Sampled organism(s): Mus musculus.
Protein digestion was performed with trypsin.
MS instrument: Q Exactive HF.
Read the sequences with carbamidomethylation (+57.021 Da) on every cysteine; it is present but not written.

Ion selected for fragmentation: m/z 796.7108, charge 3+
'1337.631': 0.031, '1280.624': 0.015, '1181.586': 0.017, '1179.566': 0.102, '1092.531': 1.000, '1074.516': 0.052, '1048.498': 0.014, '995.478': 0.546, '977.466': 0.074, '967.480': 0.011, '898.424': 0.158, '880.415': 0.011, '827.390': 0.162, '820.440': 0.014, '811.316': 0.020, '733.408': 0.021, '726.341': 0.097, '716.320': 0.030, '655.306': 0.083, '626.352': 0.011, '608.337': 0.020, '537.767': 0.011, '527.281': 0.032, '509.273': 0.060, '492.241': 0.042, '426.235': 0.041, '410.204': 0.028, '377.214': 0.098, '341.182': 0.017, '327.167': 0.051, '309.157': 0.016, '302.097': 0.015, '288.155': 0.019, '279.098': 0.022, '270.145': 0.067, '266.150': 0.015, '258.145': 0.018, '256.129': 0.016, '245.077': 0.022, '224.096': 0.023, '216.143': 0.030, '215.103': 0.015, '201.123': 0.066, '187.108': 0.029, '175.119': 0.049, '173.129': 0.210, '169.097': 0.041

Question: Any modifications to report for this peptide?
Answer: None.

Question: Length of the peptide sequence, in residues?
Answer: The peptide is 23 residues long.

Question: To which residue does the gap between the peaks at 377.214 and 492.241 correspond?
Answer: A gap of 115.027 fits aspartate (D), residue mass 115.027.

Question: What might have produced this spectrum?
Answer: {"TVSVSAVYDEGTSPPATAYDTTR": 0.99}

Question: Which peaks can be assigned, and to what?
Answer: 1092.531 y10; 995.478 y9; 173.129 a2; 827.390 y7; 898.424 y8; 1179.566 y11; 377.214 y3; 726.341 y6; 655.306 y5; 977.466 y9-H2O; 270.145 b3-H2O; 201.123 b2; 1074.516 y10-H2O; 175.119 y1; 492.241 y4; 169.097 int. PA; 527.281 b6-H2O; 1337.631 y13; 187.108 int. VS; 279.098 int. YD; 245.077 int. DE; 288.155 b3; 258.145 int. VSA; 341.182 int. PATA; 266.150 int. PPA; 302.097 int. DEG; 880.415 y8-H2O; 537.767 y10-H2O++; 626.352 b7-H2O

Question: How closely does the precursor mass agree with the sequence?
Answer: Since the calculated m/z is 796.7116, the error works out to -1.0 ppm.

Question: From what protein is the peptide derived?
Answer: Collagen alpha-1(XII) chain (Col12a1, Q60847), residues 1631 to 1653.

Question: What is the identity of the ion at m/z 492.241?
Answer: m/z 492.241 is labelled y4, which refers to the last 4 residues (DTTR), charge 1+.

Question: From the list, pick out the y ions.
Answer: y1, y3, y4, y5, y6, y7, y8, y9, y10, y11 and y13.